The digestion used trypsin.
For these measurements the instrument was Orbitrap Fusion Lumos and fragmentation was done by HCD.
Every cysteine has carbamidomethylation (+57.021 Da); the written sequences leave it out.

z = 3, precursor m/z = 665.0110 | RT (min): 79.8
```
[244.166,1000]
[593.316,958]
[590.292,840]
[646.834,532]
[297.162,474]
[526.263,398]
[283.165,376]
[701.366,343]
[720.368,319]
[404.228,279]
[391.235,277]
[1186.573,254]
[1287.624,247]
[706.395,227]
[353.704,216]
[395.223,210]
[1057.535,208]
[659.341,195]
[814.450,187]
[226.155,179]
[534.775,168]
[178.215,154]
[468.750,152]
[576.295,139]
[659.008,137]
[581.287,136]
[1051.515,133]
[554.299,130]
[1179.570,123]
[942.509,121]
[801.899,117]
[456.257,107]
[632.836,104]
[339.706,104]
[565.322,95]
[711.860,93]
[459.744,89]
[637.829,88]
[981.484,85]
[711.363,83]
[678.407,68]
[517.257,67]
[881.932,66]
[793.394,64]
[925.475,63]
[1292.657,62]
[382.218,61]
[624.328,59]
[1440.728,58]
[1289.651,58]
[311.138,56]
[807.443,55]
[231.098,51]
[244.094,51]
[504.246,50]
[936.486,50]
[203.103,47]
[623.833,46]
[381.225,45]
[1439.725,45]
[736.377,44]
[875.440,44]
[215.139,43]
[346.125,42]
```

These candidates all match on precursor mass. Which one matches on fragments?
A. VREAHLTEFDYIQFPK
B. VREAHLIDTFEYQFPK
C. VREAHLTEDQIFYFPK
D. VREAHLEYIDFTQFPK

C - VREAHLTEDQIFYFPK.

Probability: 99%
Labelled peaks: int TE-CO (203.103), int LT (215.139), y2-H2O (226.155), int TE (231.098), int DQ (244.094), y2 (244.166), b5++ (297.162), int FY (311.138), int TED (346.125), b6++ (353.704), y3 (391.235), b7-H2O++ (395.223), b7++ (404.228), b4 (456.257), b8-H2O++ (459.744), b8++ (468.750), int DQIF (504.246), b9-H2O++ (517.257), b9++ (526.263), y4 (554.299), a5 (565.322), b5-NH3 (576.295), b10-H2O++ (581.287), b10++ (590.292), b5 (593.316), b11-H2O++ (637.829), b11++ (646.834), prec-H2O+++ (659.008), prec-NH3+++ (659.341), a6 (678.407), y5 (701.366), b6 (706.395), b12-H2O++ (711.363), b12-NH3++ (711.860), b12++ (720.368), b13-NH3++ (793.394), b13++ (801.899), b7 (807.443), y6 (814.450), b14++ (875.440), y7-NH3 (925.475), b8 (936.486), y7 (942.509), b9 (1051.515), y8 (1057.535), b10 (1179.570), y9 (1186.573), y10 (1287.624), b11 (1292.657), b12 (1439.725), b12 isotope (1440.728)